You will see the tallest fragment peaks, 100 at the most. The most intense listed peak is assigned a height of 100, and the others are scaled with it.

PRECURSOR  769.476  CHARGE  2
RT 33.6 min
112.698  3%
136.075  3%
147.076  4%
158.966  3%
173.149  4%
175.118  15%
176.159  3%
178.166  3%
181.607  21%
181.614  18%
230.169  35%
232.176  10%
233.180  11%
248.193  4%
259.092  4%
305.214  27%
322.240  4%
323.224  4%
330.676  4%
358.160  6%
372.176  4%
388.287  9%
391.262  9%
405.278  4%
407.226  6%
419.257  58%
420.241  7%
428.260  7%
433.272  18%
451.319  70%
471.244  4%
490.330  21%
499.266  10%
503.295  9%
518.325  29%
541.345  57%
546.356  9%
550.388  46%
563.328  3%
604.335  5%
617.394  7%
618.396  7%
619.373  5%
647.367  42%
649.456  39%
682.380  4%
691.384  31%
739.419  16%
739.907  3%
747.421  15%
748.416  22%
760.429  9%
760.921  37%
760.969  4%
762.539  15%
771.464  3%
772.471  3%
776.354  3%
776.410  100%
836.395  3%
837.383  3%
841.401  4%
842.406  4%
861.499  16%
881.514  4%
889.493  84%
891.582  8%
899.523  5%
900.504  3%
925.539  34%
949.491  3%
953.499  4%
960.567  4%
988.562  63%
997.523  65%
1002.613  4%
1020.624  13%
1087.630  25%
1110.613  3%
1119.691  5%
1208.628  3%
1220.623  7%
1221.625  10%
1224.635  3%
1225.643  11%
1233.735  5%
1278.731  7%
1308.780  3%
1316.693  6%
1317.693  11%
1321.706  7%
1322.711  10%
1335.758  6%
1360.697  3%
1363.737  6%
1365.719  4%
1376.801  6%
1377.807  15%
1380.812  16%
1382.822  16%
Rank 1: (tmtpro)-NVEEIVVK(tmtpro) (confidence 99%)
Mods: a TMTpro tag on the N-terminus and a TMTpro tag on K8; Formula: C57[13C]14H122N12[15N]4O20; Monoisotopic mass: 1536.9372 Da; Bond coverage: 7 of 7; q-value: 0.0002; Observed mass: 1536.937 Da; Order not shown by the fragments: none
Fragment matches: y1 = 451.319, y2 = 550.388, y3 = 649.456, y4 = 762.539, y5 = 891.582, y6 = 1020.624, y7 = 1119.691, b1 = 419.257, b2 = 518.325, b3 = 647.367, b4 = 776.410, b5 = 889.493, b6 = 988.562, b7 = 1087.630, y6-H2O = 1002.613, a1 = 391.262, a2 = 490.330, a3 = 619.373, a4 = 748.416, a5 = 861.499, a6 = 960.567, parent-NH3++ = 760.969, internal-EE = 259.092, internal-VEE = 358.160, internal-EEI = 372.176, internal-VEEI = 471.244, intact tag = 305.214

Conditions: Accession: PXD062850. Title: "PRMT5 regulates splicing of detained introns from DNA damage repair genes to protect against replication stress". The sample was taken from Homo sapiens. The sample: material: Merkel cell carcinoma cells. Proteolytic enzyme: trypsin. Fragment spectra were generated by HCD and measured on Orbitrap Eclipse.